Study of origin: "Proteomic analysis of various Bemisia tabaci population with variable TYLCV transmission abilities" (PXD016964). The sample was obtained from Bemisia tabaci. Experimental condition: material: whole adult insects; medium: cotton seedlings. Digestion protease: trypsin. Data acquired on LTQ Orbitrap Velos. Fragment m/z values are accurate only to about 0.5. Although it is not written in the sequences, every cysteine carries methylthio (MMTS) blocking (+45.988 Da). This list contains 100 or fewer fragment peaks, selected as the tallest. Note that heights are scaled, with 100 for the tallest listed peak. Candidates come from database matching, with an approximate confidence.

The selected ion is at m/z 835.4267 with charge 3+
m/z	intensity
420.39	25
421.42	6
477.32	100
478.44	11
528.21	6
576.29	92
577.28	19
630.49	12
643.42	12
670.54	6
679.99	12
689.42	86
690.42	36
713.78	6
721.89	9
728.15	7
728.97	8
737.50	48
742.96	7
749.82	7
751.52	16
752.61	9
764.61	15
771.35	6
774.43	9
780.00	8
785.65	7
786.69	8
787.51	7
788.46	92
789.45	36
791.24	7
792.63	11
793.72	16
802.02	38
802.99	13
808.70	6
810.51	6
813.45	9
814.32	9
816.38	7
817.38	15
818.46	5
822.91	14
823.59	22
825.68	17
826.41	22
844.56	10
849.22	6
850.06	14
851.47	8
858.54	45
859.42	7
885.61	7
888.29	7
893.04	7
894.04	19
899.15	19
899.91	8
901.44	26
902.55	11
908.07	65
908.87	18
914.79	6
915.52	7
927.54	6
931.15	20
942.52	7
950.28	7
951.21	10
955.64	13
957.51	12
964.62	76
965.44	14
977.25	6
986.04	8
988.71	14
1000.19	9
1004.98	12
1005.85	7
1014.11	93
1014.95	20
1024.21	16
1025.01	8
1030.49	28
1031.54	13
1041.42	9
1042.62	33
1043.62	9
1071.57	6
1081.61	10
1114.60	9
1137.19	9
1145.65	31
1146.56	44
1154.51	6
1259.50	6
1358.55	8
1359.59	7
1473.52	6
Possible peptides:
- VLEDADMNKKDVDEIVLVGGSTR selected as M+1 (0.90)
Modifications: none | Formula: C105H179N29O39S | Calculated mass: 2502.2636 Da | Share of listed intensity explained: 69% | Bond coverage: 17 of 22 | Measured neutral mass: 2503.258 Da (M+1 peak) | Residues the ladder does not order: V1-L2, K9-D11, G20-S21, T22-R23
Ions assigned: y4 (420.39); y4 13C (421.42); y5 (477.32); y5 13C (478.44); b5 (528.21); y6 (576.29); y6 13C (577.28); b11^2+ (630.49); b6 or b17^3+ (643.42); b12^2+ (679.99); y7 (689.42); y7 13C (690.42); b13^2+ (737.50); y21^3+ (764.61); b7 (774.43); y8 (788.46); y8 13C (789.45); b14^2+ (802.02); y15^2+ (808.70); b15^2+ (858.54); b8 (888.29); b16-18^2+ (899.15); y9 (901.44); y9 13C (902.55); b16^2+ (908.07); y17^2+ (931.15); b17-18^2+ (955.64); b17^2+ (964.62); y18^2+ (988.71); b18-18^2+ (1004.98); b18^2+ (1014.11); y19^2+ (1024.21); y10 (1030.49); y10 13C (1031.54); b19^2+ (1042.62); y20^2+ (1081.61); b21^2+ (1114.60); y11 (1145.65); y21^2+ (1146.56); b11 (1259.50); b12 (1358.55); b13 (1473.52)